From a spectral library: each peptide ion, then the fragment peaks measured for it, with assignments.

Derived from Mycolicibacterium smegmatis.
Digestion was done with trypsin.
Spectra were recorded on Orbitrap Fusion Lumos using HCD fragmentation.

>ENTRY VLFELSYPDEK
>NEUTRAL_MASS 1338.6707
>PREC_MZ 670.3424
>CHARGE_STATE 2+
Product m/z    Int.           assignment
120.080        214            imm F
149.908        91
166.904        87
168.385        93
176.867        104
185.164        999            a2
213.158        419            b2
231.772        132
245.854        99
249.123        183            internal FE-CO
277.117        369            internal FE
303.577        105
305.499        106
350.654        109
386.075        462
390.199        183            internal LFE
488.233        739            y4
606.913        117
607.203        133
650.133        167
651.296        216            y5
738.327        522            y6
793.915        115
851.410        669            y7
980.450        341            y8
1006.520       122
1127.517       494            y9
1222.534       116
Conf.: 0.99

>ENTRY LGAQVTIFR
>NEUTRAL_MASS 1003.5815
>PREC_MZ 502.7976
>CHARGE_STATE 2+
Product m/z    Int.           assignment
136.075        180
149.044        166
167.055        214
171.112        294            b2
175.117        156            y1
187.143        177
200.101        149
203.117        100
221.083        109
242.148        106            b3
281.050        255
299.060        999
322.186        130            y2
331.429        57
344.975        176
359.026        140
415.035        305
431.266        183
435.269        74             y3
484.179        400
485.225        88
536.316        437            y4
547.297        162
614.805        102
628.801        67
635.384        441            y5
746.415        75             y6-NH3
763.443        224            y6
791.439        118
834.477        120            y7
891.498        332            y8
914.918        86
Conf.: 0.99